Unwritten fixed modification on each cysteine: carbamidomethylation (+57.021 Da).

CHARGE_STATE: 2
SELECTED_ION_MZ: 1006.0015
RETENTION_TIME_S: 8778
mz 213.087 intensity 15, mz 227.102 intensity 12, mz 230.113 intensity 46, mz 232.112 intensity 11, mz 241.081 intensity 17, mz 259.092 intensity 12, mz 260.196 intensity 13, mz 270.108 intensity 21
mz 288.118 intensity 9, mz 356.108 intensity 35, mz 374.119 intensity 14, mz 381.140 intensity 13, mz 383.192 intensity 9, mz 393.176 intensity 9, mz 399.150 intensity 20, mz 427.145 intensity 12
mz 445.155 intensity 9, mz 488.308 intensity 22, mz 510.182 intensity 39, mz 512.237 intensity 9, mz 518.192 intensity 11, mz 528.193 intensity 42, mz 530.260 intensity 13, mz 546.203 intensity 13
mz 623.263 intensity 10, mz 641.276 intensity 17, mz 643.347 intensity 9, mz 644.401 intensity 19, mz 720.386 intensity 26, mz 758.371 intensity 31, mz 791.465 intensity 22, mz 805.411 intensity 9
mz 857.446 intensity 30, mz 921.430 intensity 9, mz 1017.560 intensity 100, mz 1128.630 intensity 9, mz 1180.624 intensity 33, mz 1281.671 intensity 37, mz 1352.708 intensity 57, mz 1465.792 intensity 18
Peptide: EEN(+0.98)ATIATYPEFGVLDLK
Certainty: 0.99
Formula: C91H139N19O32
Calculated mass: 2009.9834 Da
Precursor error: +2.5 ppm
Intensity explained: 65%
Bonds covered: 12 of 17
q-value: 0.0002
Organism: Mus musculus
Peak annotations: 1017.560 -> y9, 1352.708 -> y12, 528.193 -> b5-H2O, 1281.671 -> y11, 356.108 -> b3-H2O, 1180.624 -> y10, 791.465 -> y7, 488.308 -> y4, 270.108 -> N(+0.98)AT-H2O internal, 644.401 -> y6, 1465.792 -> y13, 241.081 -> b2-H2O, 641.276 -> b6-H2O, 374.119 -> b3, 260.196 -> y2, 530.260 -> PEFGV internal, 546.203 -> b5, 427.145 -> b4-H2O, 259.092 -> b2, 227.102 -> PE internal, 643.347 -> PEFGVL internal, 445.155 -> b4, 288.118 -> N(+0.98)AT internal

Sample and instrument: The sample originates from Mus musculus. Sample conditions: genotype: wild type. Peptides were generated by digestion with trypsin. For these measurements the instrument was Q Exactive Plus and fragmentation was done by HCD.